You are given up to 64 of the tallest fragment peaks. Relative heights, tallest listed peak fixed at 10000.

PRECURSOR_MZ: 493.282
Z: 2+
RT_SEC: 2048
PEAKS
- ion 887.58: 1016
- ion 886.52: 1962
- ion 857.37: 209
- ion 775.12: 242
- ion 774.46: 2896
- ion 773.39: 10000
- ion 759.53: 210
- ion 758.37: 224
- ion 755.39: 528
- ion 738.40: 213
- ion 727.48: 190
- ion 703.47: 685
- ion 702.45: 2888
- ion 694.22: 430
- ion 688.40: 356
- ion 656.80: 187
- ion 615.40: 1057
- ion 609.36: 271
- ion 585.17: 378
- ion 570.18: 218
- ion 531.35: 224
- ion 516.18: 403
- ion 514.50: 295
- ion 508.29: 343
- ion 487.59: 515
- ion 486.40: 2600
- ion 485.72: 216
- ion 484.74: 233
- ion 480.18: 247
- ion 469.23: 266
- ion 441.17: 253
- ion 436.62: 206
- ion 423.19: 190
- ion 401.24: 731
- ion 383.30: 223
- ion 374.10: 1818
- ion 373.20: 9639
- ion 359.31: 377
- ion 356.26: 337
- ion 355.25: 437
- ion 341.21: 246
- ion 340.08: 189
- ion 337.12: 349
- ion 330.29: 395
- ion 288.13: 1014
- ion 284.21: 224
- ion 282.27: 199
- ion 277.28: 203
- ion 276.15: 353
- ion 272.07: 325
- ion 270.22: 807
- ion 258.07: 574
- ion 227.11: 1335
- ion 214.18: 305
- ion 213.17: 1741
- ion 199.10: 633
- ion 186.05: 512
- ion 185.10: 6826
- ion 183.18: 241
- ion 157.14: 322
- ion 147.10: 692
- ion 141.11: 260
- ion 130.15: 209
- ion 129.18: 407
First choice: VLASELPEK (confidence 99%)
Monoisotopic mass: 984.5492 Da
Precursor neutral mass: 984.549 Da
Residues whose order the peaks leave open: none
Marked peaks:
- y_1, 147.10
- y_2, 276.15
- y_3, 373.20
- y_4, 486.40
- y_5, 615.40
- y_6, 702.45
- y_7, 773.39
- y_8, 886.52
- b_2, 213.17
- b_3, 284.21
- y_1-H2O, 129.18
- y_3-H2O, 355.25
- y_7-H2O, 755.39
- a_2, 185.10
- y_3 13C, 374.10
- y_4 13C, 487.59
- y_6 13C, 703.47
- y_7 13C, 774.46
- y_8 13C, 887.58

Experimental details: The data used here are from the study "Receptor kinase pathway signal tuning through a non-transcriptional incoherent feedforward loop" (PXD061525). Sample organism: Arabidopsis thaliana. Sample details: treatment: CLE45 peptide; material: roots; dose: 20 nM; time: 3 h treatment; extract: anti-GFP immunoprecipitate, gel lane 15-250 kDa. Proteolysis: trypsin. The mass spectrometer was Orbitrap Fusion. MS2 resolution: low (0.5 m/z tolerance).